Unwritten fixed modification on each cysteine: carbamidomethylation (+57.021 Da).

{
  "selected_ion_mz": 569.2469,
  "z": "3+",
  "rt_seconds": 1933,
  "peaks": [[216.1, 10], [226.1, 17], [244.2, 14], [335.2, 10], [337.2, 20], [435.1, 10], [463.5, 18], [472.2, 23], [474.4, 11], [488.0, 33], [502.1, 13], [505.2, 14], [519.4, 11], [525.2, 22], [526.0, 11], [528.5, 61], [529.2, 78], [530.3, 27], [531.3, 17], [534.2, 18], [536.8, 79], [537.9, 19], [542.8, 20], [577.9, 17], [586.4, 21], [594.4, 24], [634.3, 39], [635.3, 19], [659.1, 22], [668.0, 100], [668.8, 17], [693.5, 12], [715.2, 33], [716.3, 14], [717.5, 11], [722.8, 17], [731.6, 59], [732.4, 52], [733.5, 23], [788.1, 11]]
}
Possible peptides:
* NEKFDFGH[Oxidation]WGHCR, probability 50%
* NEKFDFGHW[Oxidation]GHCR, probability 25%
Observed mass: 1704.719 Da
Fragment assignments, assuming the first: 335.2 = y(2), 472.2 = y(3), 529.2 = y(4), 715.2 = y(5), 435.1 = y(6)^2, 463.5 = y(7)^2, 536.8 = y(8)^2, 594.4 = y(9)^2, 668.0 = y(10)^2, 731.6 = y(11)^2, 244.2 = b(2), 519.4 = b(4), 634.3 = b(5), 226.1 = b(2)-H2O, 502.1 = b(4)-NH3, 216.1 = a(2), 530.3 = y(4)+i, 635.3 = b(5)+i, 716.3 = y(5)+i

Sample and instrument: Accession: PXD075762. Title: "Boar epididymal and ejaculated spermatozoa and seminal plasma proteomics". The sample was prepared from Sus scrofa domesticus. The sample: strain: Pietrain; material: ejaculated spermatozoa; health: mature fertile; fraction: gel band 19; extract: SDS extraction, SDS-PAGE in-gel tryptic digest. Enzyme: trypsin. The peptide ions were fragmented by CID; the mass spectrometer was LTQ Orbitrap Velos. Fragment m/z values are accurate only to about 0.5.